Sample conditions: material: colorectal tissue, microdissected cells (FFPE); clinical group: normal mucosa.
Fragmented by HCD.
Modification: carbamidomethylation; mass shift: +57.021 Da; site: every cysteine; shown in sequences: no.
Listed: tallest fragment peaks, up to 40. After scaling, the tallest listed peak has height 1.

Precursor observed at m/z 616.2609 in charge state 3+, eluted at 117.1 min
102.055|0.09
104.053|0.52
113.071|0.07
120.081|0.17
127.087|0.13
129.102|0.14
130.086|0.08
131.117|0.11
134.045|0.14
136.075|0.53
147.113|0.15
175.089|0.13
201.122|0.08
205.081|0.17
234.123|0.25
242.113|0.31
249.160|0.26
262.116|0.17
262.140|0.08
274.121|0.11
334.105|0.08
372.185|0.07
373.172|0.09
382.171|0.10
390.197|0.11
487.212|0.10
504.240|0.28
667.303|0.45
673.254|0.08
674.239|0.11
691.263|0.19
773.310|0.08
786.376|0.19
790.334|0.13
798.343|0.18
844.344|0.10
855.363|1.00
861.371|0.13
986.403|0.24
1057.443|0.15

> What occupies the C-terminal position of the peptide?
K = lysine.

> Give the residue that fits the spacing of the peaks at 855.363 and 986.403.
The gap comes to 131.040. The residue that fits is methionine (M), residue mass 131.040.

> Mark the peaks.
y1 +K 147.113; y2 +D 262.140; y3 +Q 390.197; y4 +N 504.240; y5 +Y 667.303; y6 +M 798.343; y7 +G 855.363; y8 +M 986.403; y9 +A 1057.443; b2 +NF 262.116; b7 691.263; b8 +V 790.334; b9 +A 861.371; y1-18 129.102; y1-17 130.086; y3-18 372.185; y3-17 373.172; y4-17 487.212; b7-18 673.254; b7-17 674.239; b8-17 773.310; b9-17 844.344; a2 234.123; imm. E 102.055; imm. M 104.053; imm. F 120.081; imm. Y 136.075

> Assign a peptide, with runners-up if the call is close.
NFEEGGGVAMGMYNQDK
ID confidence: very high, 99%